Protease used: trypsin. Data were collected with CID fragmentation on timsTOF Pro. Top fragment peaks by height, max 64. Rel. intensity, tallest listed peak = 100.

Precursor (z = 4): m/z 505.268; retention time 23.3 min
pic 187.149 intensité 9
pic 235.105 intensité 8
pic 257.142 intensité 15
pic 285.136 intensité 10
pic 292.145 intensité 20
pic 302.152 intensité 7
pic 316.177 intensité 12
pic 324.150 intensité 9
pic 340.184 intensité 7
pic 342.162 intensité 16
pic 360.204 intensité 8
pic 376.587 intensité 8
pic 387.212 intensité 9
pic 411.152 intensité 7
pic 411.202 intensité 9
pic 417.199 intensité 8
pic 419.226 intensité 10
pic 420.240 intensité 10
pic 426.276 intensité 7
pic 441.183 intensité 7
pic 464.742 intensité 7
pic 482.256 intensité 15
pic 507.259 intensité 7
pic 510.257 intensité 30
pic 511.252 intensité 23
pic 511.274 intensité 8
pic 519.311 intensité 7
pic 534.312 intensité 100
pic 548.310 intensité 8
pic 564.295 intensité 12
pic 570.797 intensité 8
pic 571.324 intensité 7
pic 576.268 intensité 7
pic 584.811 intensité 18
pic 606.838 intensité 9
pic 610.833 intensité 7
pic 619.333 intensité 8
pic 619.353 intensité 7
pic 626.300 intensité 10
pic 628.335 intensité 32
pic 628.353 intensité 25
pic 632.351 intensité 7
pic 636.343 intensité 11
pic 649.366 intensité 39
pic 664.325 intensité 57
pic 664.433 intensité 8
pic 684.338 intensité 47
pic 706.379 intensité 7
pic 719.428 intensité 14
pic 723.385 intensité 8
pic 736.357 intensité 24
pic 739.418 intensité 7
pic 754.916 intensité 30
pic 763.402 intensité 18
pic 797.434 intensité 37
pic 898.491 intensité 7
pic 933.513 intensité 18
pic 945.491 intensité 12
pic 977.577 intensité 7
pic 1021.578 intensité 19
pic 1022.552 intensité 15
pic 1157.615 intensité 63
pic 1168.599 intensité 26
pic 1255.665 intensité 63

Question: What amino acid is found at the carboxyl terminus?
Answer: Arginine, i.e. R.

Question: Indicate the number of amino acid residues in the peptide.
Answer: Residues: 18.

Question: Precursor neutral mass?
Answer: Applying (m/z − 1.00728) × 4 yields 2017.043 Da.

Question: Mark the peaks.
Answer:
y(4): 534.312
y(5) +K[Carbamidomethyl]: 719.428
y(8) 2+ +SNT: 511.274
y(10) +PH: 1255.665
y(10) 2+: 628.335
y(10) 3+: 419.226
y(12) 2+ +GV: 706.379
y(13) 2+ +P: 754.916
b(2) +HF: 285.136
b(3) +G: 342.162
b(5) +PA: 510.257
b(7) +PG: 664.325
b(8) +V: 763.402
y(9)-H2O 2+: 570.797
y(10)-H2O 2+: 619.333
b(3)-H2O: 324.150
a(2): 257.142
a(5): 482.256
int(FGP): 302.152

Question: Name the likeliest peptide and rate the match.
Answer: HFGPAPGVPHSNTK[Carbamidomethyl]PYVR (90%)

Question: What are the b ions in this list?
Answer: b2, b3, b5, b7 and b8.

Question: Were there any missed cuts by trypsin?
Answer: The peptide contains none.

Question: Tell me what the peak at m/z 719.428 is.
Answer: m/z 719.428 is identified as y(5), representing the last 5 residues (KPYVR), charge 1+.

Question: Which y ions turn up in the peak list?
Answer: y4, y5, y8, y10, y12 and y13.